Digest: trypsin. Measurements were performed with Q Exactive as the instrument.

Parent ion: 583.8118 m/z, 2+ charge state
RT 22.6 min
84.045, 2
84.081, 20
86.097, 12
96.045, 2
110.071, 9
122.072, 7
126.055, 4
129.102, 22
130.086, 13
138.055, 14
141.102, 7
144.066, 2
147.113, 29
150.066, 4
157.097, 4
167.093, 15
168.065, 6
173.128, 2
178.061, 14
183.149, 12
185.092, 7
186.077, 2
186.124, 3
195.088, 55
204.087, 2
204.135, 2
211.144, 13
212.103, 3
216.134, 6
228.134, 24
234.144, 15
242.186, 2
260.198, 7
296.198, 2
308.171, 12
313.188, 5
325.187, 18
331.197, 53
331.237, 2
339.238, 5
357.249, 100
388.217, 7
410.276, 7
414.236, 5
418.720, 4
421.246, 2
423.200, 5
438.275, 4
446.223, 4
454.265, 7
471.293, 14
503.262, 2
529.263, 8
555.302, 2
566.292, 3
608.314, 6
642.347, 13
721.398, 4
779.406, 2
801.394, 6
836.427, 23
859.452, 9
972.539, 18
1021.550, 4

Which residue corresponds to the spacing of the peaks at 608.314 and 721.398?
With a residue mass of 113.084, leucine or isoleucine (L/I) matches the gap of 113.084.

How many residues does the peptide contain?
Peptide length = 10 residues.

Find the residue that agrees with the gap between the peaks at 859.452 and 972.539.
The residue mass of leucine or isoleucine (L/I) is 113.084, which matches the gap of 113.087.

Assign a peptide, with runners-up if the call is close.
GHLDK(cam)LDPSK [good]

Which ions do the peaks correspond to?
* 195.088 = b2
* 331.197 = y3
* 147.113 = y1
* 836.427 = b7
* 129.102 = y1-18
* 84.081 = immonium K-17
* 972.539 = y8
* 234.144 = y2
* 167.093 = a2
* 130.086 = y1-17
* 86.097 = immonium L/I
* 308.171 = b3
* 859.452 = y7
* 110.071 = immonium H
* 529.263 = internal DK(cam)LD
* 185.092 = internal PS
* 608.314 = b5
* 216.134 = y2-18
* 423.200 = b4
* 414.236 = internal LDK(cam)
* 313.188 = y3-18
* 721.398 = b6
* 446.223 = y4
* 418.720 = b7^2
* 157.097 = internal PS-28
* 555.302 = y9^2

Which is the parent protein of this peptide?
ATP synthase subunit alpha (MEDL_55948, A0A8S3UNN8), residues 493 to 502 (other genes whose proteins hold it: 1).

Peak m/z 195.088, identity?
m/z 195.088 is b2: the first 2 residues (GH), charge 1+.